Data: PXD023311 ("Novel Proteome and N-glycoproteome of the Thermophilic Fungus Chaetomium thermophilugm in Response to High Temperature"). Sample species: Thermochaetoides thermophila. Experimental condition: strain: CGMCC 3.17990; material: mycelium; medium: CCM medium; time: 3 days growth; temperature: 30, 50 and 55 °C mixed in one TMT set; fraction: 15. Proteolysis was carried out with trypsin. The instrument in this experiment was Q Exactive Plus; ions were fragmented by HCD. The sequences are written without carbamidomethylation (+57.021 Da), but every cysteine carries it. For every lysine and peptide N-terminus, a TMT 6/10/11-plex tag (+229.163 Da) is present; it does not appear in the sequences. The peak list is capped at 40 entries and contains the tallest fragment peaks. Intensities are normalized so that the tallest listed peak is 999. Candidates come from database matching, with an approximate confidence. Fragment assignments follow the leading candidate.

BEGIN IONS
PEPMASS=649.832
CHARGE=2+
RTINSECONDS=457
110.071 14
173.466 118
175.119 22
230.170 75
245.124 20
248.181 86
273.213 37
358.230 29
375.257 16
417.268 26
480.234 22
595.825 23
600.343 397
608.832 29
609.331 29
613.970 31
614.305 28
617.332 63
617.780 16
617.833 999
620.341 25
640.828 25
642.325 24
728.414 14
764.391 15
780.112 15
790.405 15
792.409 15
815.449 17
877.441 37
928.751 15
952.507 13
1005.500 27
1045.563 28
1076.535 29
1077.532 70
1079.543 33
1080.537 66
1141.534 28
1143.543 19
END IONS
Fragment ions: {"175.119": "y1 +R", "620.341": "y6", "358.230": "b1 +Q", "792.409": "b5", "245.124": "y2-NH3", "790.405": "y8-CH4SO", "877.441": "y9-CH4SO", "728.414": "b5-CH4SO", "815.449": "b6-CH4SO", "417.268": "a2", "617.833": "precursor-CH4SO^2+", "640.828": "precursor-H2O^2+", "230.170": "intact tag"}
Putative peptide: QSM[+15.9949]SLSSASR - very likely, 90%
PTMs: oxidation on M3
Monoisotopic mass: 1297.6499 Da
Share of listed intensity explained: 51%
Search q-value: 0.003
Source protein: Uncharacterized protein (CTHT_0043130, G0SAQ6)
Measured neutral mass: 1297.649 Da
Order not shown by the fragments: S2-S4, S6-S9